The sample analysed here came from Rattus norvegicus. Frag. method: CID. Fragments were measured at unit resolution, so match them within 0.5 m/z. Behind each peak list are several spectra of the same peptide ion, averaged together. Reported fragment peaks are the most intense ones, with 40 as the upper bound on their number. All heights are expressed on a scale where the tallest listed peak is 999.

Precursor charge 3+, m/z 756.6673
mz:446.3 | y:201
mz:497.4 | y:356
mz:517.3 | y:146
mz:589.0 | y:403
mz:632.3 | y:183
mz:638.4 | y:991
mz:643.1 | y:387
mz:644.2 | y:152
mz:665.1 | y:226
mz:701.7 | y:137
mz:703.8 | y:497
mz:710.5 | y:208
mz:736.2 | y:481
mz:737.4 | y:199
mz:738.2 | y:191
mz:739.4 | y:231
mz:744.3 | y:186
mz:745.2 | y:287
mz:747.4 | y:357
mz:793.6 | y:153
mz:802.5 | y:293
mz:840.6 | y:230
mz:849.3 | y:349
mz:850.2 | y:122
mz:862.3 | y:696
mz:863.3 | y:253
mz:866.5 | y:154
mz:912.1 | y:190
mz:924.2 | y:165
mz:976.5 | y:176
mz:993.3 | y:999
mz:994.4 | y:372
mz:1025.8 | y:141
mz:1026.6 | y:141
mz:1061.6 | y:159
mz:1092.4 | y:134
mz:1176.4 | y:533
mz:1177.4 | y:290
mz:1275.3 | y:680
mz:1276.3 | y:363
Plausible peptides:
* Q[-17.0265]FYDQALQQAVMDDDANNAK: 0.99
Modifications: cyclisation to pyroglutamate on Q1
Theoretical neutral mass: 2266.9801 Da
Protein's organism: Rattus norvegicus
Order not fixed by the main ion series: Q1-Y3, Q8-A10
Fragment ions: 446.3: y4, 497.4: y9^2, 517.3: y5, 589.0: b10^2, 632.3: y6, 638.4: b11^2, 665.1: b5, 701.7: y13-NH3^2 or y13-H2O^2, 703.8: b12^2, 710.5: y13^2, 736.2: b6, 747.4: y7, 802.5: y15^2, 849.3: b7, 850.2: b7+i, 862.3: y8, 863.3: y8+i, 866.5: y16^2, 912.1: b16^2, 924.2: y17^2, 993.3: y9, 994.4: y9+i, 1025.8: b18^2, 1061.6: b19^2, 1092.4: y10, 1176.4: b10, 1177.4: b10+i